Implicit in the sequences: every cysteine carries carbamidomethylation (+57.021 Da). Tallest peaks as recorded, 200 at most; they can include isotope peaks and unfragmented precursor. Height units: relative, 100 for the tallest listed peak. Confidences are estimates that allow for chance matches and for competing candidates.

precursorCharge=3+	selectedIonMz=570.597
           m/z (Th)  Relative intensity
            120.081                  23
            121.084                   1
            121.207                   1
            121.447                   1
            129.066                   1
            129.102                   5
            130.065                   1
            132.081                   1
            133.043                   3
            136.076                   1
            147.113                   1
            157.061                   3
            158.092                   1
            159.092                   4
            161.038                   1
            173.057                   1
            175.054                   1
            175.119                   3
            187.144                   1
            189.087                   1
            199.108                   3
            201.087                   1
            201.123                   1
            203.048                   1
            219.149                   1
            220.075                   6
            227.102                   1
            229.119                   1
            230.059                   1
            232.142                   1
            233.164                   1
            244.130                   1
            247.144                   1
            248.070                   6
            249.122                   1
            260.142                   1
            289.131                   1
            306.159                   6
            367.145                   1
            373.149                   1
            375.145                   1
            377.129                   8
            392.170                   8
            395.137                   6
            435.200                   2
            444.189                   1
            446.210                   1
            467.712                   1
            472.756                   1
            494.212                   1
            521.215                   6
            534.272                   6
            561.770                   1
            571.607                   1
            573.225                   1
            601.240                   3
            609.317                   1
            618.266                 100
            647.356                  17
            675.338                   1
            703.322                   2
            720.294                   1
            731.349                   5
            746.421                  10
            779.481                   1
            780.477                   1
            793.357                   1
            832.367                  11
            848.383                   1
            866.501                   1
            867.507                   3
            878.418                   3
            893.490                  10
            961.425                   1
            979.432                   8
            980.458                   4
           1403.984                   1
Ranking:
* MKGEWAEFLPECGR (confidence 99%)
Modified residues: only the fixed ones; Formula: C75H112N20O22S2; Cleavages seen: 10 of 13; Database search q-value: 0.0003; Protein match: VWFA domain-containing protein (NEMVEDRAFT_v1g225879, A8DW18)
Explained peaks: 120.081 [imm F] | 121.084 [imm F 13C] | 133.043 [imm C(cam)] | 158.092 [y1-17] | 159.092 [imm W] | 175.119 [y1] | 199.108 [int. PE-28] | 201.087 [int. AE] | 227.102 [int. PE] | 232.142 [y2] | 260.142 [b2] | 373.149 [int. GEW] | 375.145 [y3-17] | 392.170 [y3] | 444.189 [int. GEWA] | 446.210 [b4] | 521.215 [y4] | 601.240 [y5-17] | 618.266 [y5] | 703.322 [b6] | 731.349 [y6] | 832.367 [b7] | 878.418 [y7] | 961.425 [b8-18] | 979.432 [b8]

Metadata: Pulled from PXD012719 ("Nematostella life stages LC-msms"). Sample: Nematostella vectensis. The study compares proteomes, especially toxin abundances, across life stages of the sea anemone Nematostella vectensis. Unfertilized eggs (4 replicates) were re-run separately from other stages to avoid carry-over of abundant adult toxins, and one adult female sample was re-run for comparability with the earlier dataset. Digestion enzyme: trypsin. The instrument in this experiment was Q Exactive. Multiply charged fragments may be listed at their singly charged m/z, since the data were charge-deconvoluted.